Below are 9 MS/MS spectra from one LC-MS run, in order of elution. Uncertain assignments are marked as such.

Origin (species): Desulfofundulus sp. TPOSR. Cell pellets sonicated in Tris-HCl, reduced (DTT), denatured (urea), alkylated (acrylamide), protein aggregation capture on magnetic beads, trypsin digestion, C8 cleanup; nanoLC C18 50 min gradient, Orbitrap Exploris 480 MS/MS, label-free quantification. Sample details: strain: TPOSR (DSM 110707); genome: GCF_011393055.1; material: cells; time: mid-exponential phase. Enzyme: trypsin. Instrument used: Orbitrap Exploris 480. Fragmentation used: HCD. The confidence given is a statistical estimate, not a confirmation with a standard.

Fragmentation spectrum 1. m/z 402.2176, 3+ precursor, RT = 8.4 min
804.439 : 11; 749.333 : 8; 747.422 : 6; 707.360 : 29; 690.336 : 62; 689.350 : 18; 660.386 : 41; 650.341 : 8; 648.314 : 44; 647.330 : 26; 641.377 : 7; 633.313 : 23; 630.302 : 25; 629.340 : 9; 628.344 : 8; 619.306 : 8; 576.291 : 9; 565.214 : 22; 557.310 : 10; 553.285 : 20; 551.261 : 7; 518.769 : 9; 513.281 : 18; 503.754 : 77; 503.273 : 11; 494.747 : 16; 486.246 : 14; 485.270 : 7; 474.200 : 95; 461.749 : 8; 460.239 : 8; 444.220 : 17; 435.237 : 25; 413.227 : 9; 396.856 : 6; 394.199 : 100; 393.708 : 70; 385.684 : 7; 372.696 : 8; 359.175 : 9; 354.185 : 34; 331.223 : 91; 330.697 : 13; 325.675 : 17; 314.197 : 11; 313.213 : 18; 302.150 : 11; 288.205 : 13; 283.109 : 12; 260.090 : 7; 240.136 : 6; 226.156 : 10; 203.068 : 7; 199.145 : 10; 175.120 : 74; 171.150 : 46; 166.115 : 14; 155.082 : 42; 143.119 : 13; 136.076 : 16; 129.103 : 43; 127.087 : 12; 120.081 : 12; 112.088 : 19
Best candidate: VVSDGSPKPYR
ID confidence: confident
Fragment assignments: y1 +R 175.120; y3 +PY 435.237; y5 +PK 660.386; y5^2+ 330.697; y6 +S 747.422; y7 +G 804.439; y8^2+ +D 460.239; y9^2+ +S 503.754; y10^2+ +V 553.285; b2 +VV 199.145; y9-H2O^2+ 494.747; a2 171.150; internal SDG 260.090; R-NH3 immonium 112.088; Y immonium 136.076

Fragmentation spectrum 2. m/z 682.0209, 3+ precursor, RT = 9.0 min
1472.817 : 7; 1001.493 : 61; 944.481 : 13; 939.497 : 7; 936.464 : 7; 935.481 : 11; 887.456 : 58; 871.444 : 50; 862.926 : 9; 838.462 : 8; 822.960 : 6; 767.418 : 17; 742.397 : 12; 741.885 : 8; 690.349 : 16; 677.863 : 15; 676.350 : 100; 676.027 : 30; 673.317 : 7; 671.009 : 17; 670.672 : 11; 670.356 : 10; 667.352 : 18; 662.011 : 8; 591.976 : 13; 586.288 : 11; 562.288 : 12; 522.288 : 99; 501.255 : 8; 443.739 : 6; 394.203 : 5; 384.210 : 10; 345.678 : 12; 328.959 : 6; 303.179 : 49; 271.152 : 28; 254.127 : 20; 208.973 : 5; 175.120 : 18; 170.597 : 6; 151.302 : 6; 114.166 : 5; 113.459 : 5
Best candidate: NRPGHQPVDSAAPLRN(+0.98)GTR
ID confidence: likely
Fragment assignments: y1 +R 175.120; y10^2+ 522.288; y13^2+ +PVD 677.863; y14^2+ +Q 741.885; y17^2+ +PGH 887.456; y17^3+ 591.976; b2 +NR 271.152; b5 +PGH 562.288; b6 +Q 690.349; b6^2+ 345.678; b7^2+ +P 394.203; b8^2+ +V 443.739; b9 +D 1001.493; b9^2+ 501.255; b18^2+ 935.481; y9-NH3 939.497; b2-NH3 254.127; b6-NH3 673.317; prec-H2O^3+ 676.027; prec-NH3^3+ 676.350

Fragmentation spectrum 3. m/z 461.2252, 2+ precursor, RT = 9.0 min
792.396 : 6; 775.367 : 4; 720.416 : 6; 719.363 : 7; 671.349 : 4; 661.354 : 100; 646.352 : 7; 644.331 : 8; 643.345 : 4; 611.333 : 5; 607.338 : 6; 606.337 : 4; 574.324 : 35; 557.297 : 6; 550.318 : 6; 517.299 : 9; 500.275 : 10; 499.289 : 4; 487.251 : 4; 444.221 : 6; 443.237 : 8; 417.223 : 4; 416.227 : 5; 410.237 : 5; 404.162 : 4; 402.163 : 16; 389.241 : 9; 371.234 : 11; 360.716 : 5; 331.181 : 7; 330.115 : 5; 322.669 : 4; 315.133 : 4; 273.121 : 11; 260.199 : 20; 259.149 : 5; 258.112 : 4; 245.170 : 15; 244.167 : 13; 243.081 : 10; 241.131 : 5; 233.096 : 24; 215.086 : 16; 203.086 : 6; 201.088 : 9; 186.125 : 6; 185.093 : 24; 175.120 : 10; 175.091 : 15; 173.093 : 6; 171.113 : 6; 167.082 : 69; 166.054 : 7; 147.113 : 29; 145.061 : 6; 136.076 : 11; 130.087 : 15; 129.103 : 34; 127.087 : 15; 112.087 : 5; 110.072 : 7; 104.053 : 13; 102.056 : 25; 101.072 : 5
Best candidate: EMSGQEIK
ID confidence: confident
Fragment assignments: y1 +K 147.113; y2 +I 260.199; y3 +E 389.241; y4 +Q 517.299; y5 +G 574.324; y6 +S 661.354; y6^2+ 331.181; y7 +M 792.396; y1-H2O 129.103; y1-NH3 130.087; y3-H2O 371.234; y4-H2O 499.289; y4-NH3 500.275; y5-NH3 557.297; y6-H2O 643.345; y6-NH3 644.331; y6-NH3^2+ 322.669; y7-NH3 775.367; b2-H2O 243.081; b3-H2O 330.115; a1 102.056; a2 233.096; internal SG 145.061; internal QE 258.112; internal SGQ 273.121; internal GQE 315.133; internal SGQE 402.163; internal MSGQ 404.162; Q immonium 101.072; M immonium 104.053

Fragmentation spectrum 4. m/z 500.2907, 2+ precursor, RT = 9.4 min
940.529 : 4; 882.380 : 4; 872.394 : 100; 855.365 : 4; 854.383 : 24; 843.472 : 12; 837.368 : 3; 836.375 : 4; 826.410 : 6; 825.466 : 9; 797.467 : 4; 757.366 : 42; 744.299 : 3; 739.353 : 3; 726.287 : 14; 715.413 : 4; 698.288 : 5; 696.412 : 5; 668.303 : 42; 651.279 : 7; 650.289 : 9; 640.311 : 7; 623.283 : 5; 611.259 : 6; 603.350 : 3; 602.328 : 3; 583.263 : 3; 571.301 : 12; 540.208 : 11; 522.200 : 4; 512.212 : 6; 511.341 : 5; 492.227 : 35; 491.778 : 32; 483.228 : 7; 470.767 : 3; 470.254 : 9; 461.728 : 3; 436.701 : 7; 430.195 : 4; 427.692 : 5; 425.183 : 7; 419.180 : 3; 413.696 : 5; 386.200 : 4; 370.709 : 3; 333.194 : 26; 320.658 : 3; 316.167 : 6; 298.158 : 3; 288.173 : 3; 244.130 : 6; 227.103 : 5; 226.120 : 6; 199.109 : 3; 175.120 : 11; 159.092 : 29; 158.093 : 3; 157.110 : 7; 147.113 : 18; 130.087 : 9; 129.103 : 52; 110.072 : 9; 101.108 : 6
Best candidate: RQLLGQER
ID confidence: probable
Fragment assignments: y1 +R 175.120; y5 602.328; y6 +L 715.413; y7 +Q 843.472; b4 511.341; b6 +GQ 696.412; b7 +E 825.466; y1-H2O 157.110; y1-NH3 158.093; a7 797.467; prec-NH3^2+ 491.778

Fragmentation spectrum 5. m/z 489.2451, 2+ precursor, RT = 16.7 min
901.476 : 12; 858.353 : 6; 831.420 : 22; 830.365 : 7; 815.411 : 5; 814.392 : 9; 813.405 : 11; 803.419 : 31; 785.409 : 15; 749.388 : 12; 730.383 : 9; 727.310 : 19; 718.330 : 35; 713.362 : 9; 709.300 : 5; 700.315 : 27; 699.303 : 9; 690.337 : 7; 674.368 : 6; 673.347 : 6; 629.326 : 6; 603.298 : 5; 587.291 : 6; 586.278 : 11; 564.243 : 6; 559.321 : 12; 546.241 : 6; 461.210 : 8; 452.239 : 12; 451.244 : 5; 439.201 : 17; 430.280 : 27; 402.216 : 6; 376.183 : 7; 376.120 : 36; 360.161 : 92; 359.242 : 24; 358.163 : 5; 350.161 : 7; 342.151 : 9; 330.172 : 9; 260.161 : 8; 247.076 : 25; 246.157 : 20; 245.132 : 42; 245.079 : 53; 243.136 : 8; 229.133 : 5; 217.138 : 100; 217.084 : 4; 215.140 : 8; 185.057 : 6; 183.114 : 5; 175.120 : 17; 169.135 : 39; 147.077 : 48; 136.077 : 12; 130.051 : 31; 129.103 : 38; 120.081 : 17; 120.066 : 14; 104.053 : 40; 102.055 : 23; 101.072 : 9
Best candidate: no confident match

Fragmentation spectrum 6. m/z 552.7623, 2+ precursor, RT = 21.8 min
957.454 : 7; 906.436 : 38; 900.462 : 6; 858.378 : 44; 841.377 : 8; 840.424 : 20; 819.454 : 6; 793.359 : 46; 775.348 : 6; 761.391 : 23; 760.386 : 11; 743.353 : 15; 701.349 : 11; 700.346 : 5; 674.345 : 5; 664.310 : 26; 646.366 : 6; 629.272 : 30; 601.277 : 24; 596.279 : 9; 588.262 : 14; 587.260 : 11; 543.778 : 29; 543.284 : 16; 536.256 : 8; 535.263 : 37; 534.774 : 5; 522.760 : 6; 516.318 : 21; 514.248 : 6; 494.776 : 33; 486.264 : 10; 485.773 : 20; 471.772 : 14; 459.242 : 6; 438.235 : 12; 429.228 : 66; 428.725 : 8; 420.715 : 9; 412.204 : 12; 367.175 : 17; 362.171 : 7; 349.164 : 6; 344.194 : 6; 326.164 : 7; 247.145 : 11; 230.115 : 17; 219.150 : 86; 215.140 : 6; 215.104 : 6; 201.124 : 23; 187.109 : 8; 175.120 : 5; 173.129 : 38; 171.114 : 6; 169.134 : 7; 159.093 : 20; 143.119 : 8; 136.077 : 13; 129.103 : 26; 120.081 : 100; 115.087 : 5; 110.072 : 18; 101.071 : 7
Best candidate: FVDFTQHPN
ID confidence: probable
Fragment assignments: y2 +PN 230.115; y3 +H 367.175; y5 +TQ 596.279; y6 +F 743.353; y7 +D 858.378; y8 +V 957.454; b2 +FV 247.145; b3 +D 362.171; y3-H2O 349.164; a2 219.150; internal FTQH 514.248; Q immonium 101.071; H immonium 110.072; F immonium 120.081

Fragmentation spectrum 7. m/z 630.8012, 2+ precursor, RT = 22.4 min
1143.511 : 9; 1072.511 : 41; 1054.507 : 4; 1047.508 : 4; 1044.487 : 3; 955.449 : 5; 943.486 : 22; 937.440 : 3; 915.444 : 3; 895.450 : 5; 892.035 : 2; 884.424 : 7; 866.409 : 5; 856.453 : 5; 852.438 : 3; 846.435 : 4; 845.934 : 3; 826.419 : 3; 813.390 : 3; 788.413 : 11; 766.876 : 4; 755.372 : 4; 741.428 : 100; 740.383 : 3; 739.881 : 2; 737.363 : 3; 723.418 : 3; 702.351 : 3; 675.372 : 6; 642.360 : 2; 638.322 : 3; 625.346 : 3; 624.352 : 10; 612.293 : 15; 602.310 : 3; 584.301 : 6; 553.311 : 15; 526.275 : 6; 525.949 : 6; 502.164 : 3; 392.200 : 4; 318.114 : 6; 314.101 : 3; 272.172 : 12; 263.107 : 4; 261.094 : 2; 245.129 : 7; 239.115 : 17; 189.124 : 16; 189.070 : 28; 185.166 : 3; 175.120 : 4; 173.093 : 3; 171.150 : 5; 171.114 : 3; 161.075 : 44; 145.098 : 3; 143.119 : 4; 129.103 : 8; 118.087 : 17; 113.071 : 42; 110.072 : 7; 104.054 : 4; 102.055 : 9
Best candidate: GMESDPRGLEAV
ID confidence: confident
Fragment assignments: y1 +V 118.087; y2 +A 189.124; y7 741.428; y8 +D 856.453; y9 +S 943.486; b2 +GM 189.070; b3 +E 318.114; b11 1143.511; y2-H2O 171.114; y7-H2O 723.418; b5-H2O 502.164; a2 161.075; internal ME 261.094; internal PRGLE 553.311; internal PRGLEA 624.352; E immonium 102.055; M immonium 104.054

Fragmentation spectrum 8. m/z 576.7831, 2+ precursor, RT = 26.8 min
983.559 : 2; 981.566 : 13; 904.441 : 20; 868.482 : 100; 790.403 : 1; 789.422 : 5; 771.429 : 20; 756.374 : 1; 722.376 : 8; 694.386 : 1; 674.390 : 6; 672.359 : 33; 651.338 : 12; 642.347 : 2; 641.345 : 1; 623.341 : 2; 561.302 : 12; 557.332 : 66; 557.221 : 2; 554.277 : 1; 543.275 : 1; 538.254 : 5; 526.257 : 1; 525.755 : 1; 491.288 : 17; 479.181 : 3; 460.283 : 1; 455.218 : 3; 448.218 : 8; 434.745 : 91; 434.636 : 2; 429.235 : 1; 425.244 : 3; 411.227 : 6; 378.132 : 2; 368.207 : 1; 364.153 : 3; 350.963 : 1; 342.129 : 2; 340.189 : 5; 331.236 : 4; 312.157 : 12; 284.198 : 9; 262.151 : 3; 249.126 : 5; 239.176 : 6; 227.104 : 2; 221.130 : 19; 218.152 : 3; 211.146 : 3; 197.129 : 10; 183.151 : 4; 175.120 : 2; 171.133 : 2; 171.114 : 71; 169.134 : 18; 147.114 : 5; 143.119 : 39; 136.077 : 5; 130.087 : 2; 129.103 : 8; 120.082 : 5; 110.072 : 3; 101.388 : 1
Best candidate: TFDDIIGESR
ID confidence: probable
Fragment assignments: y1 +R 175.120; y2 +S 262.151; y4 +GE 448.218; y5 +I 561.302; y6 +I 674.390; y7 +D 789.422; y8 +D 904.441; y9^2+ +F 526.257; b2 +TF 249.126; b3 +D 364.153; b4 +D 479.181; a2 221.130; F immonium 120.082

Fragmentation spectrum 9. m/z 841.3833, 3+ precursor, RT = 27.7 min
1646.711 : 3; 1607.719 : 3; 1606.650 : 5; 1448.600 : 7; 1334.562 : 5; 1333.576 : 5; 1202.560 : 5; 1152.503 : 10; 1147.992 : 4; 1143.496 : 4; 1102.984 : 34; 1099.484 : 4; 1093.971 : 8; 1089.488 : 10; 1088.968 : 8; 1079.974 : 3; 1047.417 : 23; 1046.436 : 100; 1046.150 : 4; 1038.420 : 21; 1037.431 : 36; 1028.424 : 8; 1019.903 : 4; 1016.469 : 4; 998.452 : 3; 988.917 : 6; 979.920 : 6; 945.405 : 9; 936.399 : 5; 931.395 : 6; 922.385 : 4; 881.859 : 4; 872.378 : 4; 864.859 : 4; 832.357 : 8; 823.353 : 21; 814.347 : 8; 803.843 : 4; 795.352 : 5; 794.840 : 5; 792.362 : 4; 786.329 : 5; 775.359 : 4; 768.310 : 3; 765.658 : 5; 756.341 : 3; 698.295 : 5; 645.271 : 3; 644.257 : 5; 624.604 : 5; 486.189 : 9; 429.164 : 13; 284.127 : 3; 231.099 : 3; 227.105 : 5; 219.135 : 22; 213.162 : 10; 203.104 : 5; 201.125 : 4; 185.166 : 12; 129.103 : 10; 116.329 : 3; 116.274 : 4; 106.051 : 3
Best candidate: ETVNNPHSHWMDGTGPESDIVIS
ID confidence: confident
Fragment assignments: y1 +S 106.051; y2 +I 219.135; b2 +ET 231.099; b7 792.362; b9 +SH 1016.469; b10 +W 1202.560; b11 +M 1333.576; b12 +D 1448.600; b14^2+ +GT 803.843; b15^2+ +G 832.357; b17^2+ +PE 945.405; b18^2+ +S 988.917; b19^2+ +D 1046.436; b20^2+ +I 1102.984; b21^2+ +V 1152.503; y2-H2O 201.125; b9-H2O 998.452; b14-H2O^2+ 794.840; b15-H2O^2+ 823.353; b16-NH3^2+ 872.378; b17-H2O^2+ 936.399; b18-H2O^2+ 979.920; b19-H2O^2+ 1037.431; b20-H2O^2+ 1093.971; b21-H2O^2+ 1143.496; a2 203.104; internal IV-CO 185.166; internal IV 213.162; internal PE 227.105; internal GPE 284.127; internal PESD 429.164